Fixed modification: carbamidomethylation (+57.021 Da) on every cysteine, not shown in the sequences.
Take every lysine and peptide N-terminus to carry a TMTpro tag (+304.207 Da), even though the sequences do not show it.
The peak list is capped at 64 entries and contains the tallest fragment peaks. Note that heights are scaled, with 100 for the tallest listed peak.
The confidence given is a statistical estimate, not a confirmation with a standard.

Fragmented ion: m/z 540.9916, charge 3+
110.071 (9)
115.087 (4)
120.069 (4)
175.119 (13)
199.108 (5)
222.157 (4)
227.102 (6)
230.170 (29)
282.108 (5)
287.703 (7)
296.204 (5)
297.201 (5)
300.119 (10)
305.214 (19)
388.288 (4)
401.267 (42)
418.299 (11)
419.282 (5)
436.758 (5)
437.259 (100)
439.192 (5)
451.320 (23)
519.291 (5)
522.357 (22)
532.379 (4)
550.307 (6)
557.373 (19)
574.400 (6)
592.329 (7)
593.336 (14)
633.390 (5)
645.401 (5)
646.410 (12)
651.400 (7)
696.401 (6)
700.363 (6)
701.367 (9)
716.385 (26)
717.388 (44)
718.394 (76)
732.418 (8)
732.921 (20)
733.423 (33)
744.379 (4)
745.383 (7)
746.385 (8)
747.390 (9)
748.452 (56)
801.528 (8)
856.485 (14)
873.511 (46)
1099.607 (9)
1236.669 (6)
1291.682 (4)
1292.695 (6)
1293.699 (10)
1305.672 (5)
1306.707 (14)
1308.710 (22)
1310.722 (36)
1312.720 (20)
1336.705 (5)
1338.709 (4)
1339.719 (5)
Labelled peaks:
y1 +K 451.32
y2 +A 522.36
y3 +E 651.40
y4 +P 748.45
b1 +L 418.30
b2 +R 574.40
b2++ 287.70
b5 +PSD 873.51
b5++ 437.26
b7 +PE 1099.61
b7++ 550.31
y3-H2O 633.39
y8-H2O++ 593.34
b2-NH3 557.37
b5-NH3 856.49
int. PSD-H2O 282.11
int. PSD 300.12
whole tag 305.21
Peptide call: LRPSDPEAK (high, 99%)
Precursor error: +2.3 ppm
Share of listed intensity explained: 39%
Cleavages seen: 6 of 8
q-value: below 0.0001
Source protein: Peroxisomal acyl-coenzyme A oxidase 2 (ACOX2, Q99424)
Residues: 328-336
Species: Homo sapiens
Neutral mass: 1619.953 Da
Order not shown by the fragments: P3-D5

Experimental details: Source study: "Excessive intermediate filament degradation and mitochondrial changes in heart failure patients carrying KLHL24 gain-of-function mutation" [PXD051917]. Species sampled: Homo sapiens. The digesting enzyme was trypsin. Acquired on Orbitrap Exploris 480 with HCD.